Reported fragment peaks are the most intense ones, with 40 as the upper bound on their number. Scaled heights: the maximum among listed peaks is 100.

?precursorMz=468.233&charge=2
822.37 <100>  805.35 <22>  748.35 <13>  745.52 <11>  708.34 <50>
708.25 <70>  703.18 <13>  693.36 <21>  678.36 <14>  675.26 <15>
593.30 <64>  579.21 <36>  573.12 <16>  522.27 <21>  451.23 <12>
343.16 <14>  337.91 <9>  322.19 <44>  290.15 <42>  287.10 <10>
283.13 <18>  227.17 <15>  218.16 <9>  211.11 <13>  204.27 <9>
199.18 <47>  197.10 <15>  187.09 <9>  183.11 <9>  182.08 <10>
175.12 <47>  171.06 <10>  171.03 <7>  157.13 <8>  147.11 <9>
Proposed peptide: INDAAEFR - 0.99
Modifications: none; Elemental formula: C40H62N12O14; Monoisotopic mass: 934.4508 Da; Explained intensity: 46%; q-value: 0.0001; Organism: Homo sapiens; Peptide ends: one end was not made by the enzyme; Order not shown by the fragments: none
Marked peaks:
822.37 <100>[y7]  805.35 <22>[y7-NH3]  748.35 <13>[n/a]  745.52 <11>[n/a]  708.34 <50>[y6]
708.25 <70>[n/a]  703.18 <13>[n/a]  693.36 <21>[n/a]  678.36 <14>[n/a]  675.26 <15>[n/a]
593.30 <64>[y5]  579.21 <36>[n/a]  573.12 <16>[n/a]  522.27 <21>[y4]  451.23 <12>[y3]
343.16 <14>[b3]  337.91 <9>[n/a]  322.19 <44>[y2]  290.15 <42>[n/a]  287.10 <10>[n/a]
283.13 <18>[n/a]  227.17 <15>[n/a]  218.16 <9>[n/a]  211.11 <13>[b2-NH3]  204.27 <9>[n/a]
199.18 <47>[n/a]  197.10 <15>[n/a]  187.09 <9>[n/a]  183.11 <9>[n/a]  182.08 <10>[n/a]
175.12 <47>[y1]  171.06 <10>[n/a]  171.03 <7>[n/a]  157.13 <8>[n/a]  147.11 <9>[n/a]

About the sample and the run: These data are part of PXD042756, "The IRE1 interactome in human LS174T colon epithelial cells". Taxonomy: Homo sapiens. Experimental condition: strain: LS174T; material: colon epithelial cell line. The proteins had been digested by trypsin. Spectrometer: Q Exactive. Multiply charged fragments may be listed at their singly charged m/z, since the data were charge-deconvoluted.